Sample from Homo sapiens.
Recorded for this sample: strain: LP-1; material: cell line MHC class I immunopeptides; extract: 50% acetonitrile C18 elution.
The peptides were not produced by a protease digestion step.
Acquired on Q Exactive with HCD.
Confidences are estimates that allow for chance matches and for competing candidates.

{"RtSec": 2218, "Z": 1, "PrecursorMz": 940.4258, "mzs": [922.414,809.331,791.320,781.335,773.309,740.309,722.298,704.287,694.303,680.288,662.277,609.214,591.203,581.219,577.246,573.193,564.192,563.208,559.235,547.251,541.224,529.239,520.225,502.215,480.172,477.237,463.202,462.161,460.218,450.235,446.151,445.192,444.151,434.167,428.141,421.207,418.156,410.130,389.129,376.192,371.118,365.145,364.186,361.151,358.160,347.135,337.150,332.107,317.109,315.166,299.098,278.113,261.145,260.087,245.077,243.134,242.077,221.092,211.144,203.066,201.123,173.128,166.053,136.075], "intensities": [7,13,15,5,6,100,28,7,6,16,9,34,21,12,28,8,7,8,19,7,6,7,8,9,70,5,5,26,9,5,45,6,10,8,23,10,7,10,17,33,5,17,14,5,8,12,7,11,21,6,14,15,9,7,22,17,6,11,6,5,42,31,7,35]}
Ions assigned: 261.145 y2, 463.202 y4, 520.225 y5, 577.246 y6, 740.309 y7, 201.123 b2, 364.186 b3, 421.207 b4, 680.288 b7, 809.331 b8, 243.134 y2-H2O, 358.160 y3-H2O, 445.192 y4-H2O, 502.215 y5-H2O, 559.235 y6-H2O, 722.298 y7-H2O, 460.218 b5-H2O, 547.251 b6-H2O, 662.277 b7-H2O, 791.320 b8-H2O, 173.128 a2, 781.335 a8, 922.414 precursor-H2O, 203.066 internal SD, 221.092 internal YG, 242.077 internal GSD-H2O, 245.077 internal DE, 260.087 internal GSD, 278.113 internal YGG, 317.109 internal GGSD, 332.107 internal SDE, 365.145 internal YGGS, 389.129 internal GSDE, 136.075 immonium Y
Putative peptide: TVYGGSDEL (prob. 0.99)
Molecular formula: C40H61N9O17
Precursor error: -0.0 ppm
Bond coverage: 6 of 8
Source protein: Transcription elongation factor SPT5 (SUPT5H, O00267)
Residues: 153-161
Taxon: Homo sapiens
Residues whose order the peaks leave open: T1-V2, S6-D7